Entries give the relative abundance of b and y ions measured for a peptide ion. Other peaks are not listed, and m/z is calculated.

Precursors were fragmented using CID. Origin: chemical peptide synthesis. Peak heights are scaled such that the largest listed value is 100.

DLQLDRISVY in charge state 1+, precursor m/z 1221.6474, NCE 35
470.261 1 "b4"
637.367 39 "y5"
741.389 8 "b6"
752.394 2 "y6"
854.473 2 "b7"
865.478 3 "y7"
941.505 7 "b8"
993.536 2 "y8"
1040.573 26 "b9"
1106.620 100 "y9"

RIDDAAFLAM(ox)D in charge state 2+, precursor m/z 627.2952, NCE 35
281.080 36 "y2"
352.117 47 "y3"
385.219 4 "b3"
395.198 1 "b7++"
451.740 10 "b8++"
465.201 49 "y4"
487.259 53 "b9++"
500.246 4 "b4"
560.776 77 "b10++"
571.283 16 "b5"
612.270 43 "y5"
642.321 44 "b6"
683.307 8 "y6"
754.344 3 "y7"
789.389 75 "b7"
869.371 1 "y8"
902.473 100 "b8"
973.510 78 "b9"
984.398 1 "y9"

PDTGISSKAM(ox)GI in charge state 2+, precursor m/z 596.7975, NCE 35
189.123 1 "y2"
213.087 13 "b2"
314.135 17 "b3"
336.159 5 "y3"
371.156 11 "b4"
407.196 5 "y4"
429.222 1 "b9++"
440.234 2 "y9++"
484.240 37 "b5"
490.758 12 "y10++"
502.740 17 "b10++"
531.250 8 "b11++"
535.291 14 "y5"
548.271 2 "y11++"
571.272 8 "b6"
622.323 25 "y6"
658.304 4 "b7"
709.355 100 "y7"
786.399 9 "b8"
822.439 15 "y8"
857.436 8 "b9"
879.460 23 "y9"
980.508 34 "y10"
1004.472 4 "b10"
1061.493 1 "b11"
1095.535 8 "y11"